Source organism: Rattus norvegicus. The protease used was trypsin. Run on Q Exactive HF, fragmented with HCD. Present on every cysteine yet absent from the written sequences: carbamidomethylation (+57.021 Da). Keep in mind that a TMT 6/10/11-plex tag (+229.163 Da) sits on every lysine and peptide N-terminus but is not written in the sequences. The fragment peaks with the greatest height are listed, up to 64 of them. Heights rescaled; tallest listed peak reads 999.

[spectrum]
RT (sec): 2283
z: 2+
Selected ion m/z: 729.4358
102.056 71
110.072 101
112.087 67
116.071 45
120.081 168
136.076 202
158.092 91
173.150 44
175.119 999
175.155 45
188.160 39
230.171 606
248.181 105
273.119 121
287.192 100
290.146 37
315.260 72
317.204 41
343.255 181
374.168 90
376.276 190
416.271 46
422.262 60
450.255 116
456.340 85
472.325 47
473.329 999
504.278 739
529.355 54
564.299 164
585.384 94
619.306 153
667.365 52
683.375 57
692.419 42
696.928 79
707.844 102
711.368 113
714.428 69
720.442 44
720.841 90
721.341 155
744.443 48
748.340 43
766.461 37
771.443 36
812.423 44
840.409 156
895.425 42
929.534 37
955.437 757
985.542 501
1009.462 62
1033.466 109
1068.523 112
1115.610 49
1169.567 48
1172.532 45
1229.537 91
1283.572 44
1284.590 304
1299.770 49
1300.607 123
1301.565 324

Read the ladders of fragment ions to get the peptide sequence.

Since the precursor at m/z 729.4358 has charge 2+, its neutral mass is 1456.857 Da.

y series, read from the C-terminus, beginning at water plus a proton (19.018):
y1 376.276: +357.258 = K(+229.16)
y2 473.329: +97.053 = P
y 744.443: +271.114 = maybe D + R; order not shown
y 1115.610: +371.167 = residues left unassigned
Intact peptide (MH+) less the final y ion: 342.25 = L/I with the terminal +229.16

b-ion ladder, read starting at the N-terminus, from a single proton (1.007):
b1 343.255: +342.248 = L/I with the terminal +229.16
b2 456.340: +113.085 = L/I
b3 585.384: +129.044 = maybe E
b4 714.428: +129.044 = E
b5 771.443: +57.015 = G
b7 985.542: +214.099 = maybe D + V; order not shown
Mass difference, last b ion to MH+ minus H2O: 454.31 = maybe K(+229.16) + P; order not shown

Result: LL[129.044 Da]EG[214.099 Da]PK, incomplete where a mass is shown. Leu and Ile weigh the same, so both are written L.

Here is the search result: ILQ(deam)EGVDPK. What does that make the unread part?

Gap 129.044 -> Q(deam) (129.043)
Gap 214.099 -> VD (214.095)
Total: 1456.854 Da calculated, 1456.857 Da from the precursor.

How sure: confident
Fragment ions: y2 at 473.329, whole tag at 230.171, b7 at 985.542, y1 at 376.276, b1 at 343.255, b3 at 585.384, b2 at 456.340, a1 at 315.260, immonium E at 102.056, b4 at 714.428, y8 at 1115.610, y5 at 744.443, p-H2O^2 at 720.442, b5 at 771.443